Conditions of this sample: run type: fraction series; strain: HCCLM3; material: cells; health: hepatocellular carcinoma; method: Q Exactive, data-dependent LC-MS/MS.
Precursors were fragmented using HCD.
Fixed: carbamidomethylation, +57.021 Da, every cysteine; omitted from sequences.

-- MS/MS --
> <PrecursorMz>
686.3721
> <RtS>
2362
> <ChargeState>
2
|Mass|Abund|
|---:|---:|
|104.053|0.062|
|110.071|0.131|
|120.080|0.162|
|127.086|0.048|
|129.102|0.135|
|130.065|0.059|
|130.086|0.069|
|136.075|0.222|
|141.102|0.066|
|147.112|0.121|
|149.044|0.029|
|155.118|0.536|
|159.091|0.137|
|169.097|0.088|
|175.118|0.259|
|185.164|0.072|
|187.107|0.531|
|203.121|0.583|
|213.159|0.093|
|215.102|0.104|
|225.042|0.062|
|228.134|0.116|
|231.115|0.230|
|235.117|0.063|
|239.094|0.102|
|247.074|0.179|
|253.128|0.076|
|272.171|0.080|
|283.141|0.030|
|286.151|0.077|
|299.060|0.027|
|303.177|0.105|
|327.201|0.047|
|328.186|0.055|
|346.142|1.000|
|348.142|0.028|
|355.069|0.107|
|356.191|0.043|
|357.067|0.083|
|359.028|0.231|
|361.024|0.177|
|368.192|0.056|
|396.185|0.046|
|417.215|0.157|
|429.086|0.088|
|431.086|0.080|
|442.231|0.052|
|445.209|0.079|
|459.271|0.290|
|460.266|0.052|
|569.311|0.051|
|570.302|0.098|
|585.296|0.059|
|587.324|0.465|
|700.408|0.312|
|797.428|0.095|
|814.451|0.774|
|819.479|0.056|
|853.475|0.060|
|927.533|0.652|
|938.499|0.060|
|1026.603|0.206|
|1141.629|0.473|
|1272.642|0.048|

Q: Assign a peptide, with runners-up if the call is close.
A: VMDVLNIQGVQR (confidence 99%)

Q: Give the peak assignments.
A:
- immonium M, 104.053
- y1, 175.118
- VL-CO internal, 185.164
- DV-CO internal, 187.107
- a2, 203.121
- VL internal, 213.159
- DV internal, 215.102
- LN internal, 228.134
- b2, 231.115
- MD internal, 247.074
- y2-NH3, 286.151
- y2, 303.177
- VLN internal, 327.201
- DVL internal, 328.186
- b3, 346.142
- NIQ internal, 356.191
- a4, 417.215
- DVLN internal, 442.231
- b4, 445.209
- y5-NH3, 570.302
- y5, 587.324
- y6, 700.408
- y7-NH3, 797.428
- y7, 814.451
- y8, 927.533
- y9, 1026.603
- y10, 1141.629